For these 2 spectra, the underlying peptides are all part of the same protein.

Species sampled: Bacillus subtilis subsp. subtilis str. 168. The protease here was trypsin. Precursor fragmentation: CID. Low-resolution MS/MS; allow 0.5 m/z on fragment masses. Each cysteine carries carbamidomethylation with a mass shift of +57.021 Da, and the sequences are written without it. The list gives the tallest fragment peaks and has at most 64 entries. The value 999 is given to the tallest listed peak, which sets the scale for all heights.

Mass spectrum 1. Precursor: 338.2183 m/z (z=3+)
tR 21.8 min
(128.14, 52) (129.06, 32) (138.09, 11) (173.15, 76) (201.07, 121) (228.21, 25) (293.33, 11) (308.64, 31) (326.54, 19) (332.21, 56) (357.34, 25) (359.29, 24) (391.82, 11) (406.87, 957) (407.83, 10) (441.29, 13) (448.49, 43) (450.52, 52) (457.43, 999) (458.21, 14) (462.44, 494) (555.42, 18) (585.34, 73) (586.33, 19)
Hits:
1. VTVKPEVKL 0.99
Identified fragments: 173.15 -> a2, 201.07 -> b2, 332.21 -> precursor-H2O+++, 357.34 -> y6++, 359.29 -> y3, 406.87 -> y7++, 448.49 -> y8-H2O++, 457.43 -> y8++, 585.34 -> y5, 586.33 -> y5 isotope

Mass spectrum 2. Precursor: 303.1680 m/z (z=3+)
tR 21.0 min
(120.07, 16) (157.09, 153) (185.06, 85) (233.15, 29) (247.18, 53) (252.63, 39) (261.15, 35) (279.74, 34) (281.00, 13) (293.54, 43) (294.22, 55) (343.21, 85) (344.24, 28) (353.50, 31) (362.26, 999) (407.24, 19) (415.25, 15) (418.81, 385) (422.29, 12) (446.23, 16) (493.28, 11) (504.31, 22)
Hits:
1. ALDDAFKK 0.98
Identified fragments: 157.09 -> a2, 185.06 -> b2, 247.18 -> y4++, 279.74 -> y7+++, 362.26 -> y6++, 415.25 -> b4, 418.81 -> y7++, 493.28 -> y4

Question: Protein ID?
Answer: Trigger factor (tig, P80698).

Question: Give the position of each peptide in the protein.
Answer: ALDDAFKK (27-34), VTVKPEVKL (110-118).

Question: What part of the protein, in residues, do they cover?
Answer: 17 of its 424 residues (4%).